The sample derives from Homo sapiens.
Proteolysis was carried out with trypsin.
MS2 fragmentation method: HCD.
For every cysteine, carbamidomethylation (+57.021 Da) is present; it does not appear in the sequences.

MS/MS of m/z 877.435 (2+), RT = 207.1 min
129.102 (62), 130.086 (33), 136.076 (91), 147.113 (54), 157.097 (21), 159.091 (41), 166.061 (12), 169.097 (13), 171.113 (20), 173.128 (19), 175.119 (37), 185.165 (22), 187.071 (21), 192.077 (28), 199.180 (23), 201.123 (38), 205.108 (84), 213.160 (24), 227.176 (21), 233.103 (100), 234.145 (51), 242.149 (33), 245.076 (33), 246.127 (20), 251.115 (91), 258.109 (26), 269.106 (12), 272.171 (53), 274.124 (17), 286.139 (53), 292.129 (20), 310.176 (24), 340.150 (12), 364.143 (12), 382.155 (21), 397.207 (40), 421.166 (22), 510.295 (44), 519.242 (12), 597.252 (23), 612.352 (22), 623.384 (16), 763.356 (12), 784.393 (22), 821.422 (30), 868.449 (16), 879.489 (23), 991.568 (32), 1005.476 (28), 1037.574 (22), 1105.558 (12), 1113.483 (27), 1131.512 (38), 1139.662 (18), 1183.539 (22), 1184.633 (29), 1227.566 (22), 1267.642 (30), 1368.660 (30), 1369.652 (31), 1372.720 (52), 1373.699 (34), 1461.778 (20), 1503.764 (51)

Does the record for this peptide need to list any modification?
Yes. Mods: acetylation on the N-terminus.

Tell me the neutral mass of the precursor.
1752.855 Da, obtained as 2 × (m/z − 1.00728).

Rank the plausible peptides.
[+42.0106]-AHMGMFTELAILYSK 99%

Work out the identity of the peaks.
| m/z | ion |
|---|---|
| 147.113 | y1 |
| 234.145 | y2 |
| 397.207 | y3 |
| 510.295 | y4 |
| 623.384 | y5 |
| 1037.574 | y9 |
| 1184.633 | y10 |
| 1372.720 | y12 |
| 1503.764 | y13 |
| 251.115 | b2 |
| 382.155 | b3 |
| 1131.512 | b10 |
| 129.102 | y1-H2O |
| 130.086 | y1-NH3 |
| 233.103 | b2-H2O |
| 364.143 | b3-H2O |
| 421.166 | b4-H2O |
| 1113.483 | b10-H2O |
| 136.076 | immonium Y |

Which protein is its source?
Clathrin heavy chain 2 (CLTCL1, P53675), residues 1312 to 1326 (not unique: other genes encoding it, 1).

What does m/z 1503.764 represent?
m/z 1503.764 represents y13, namely the last 13 residues (MGMFTELAILYSK), charge 1+.

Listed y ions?
y1, y2, y3, y4, y5, y9, y10, y12 and y13.

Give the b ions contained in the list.
b2, b3 and b10.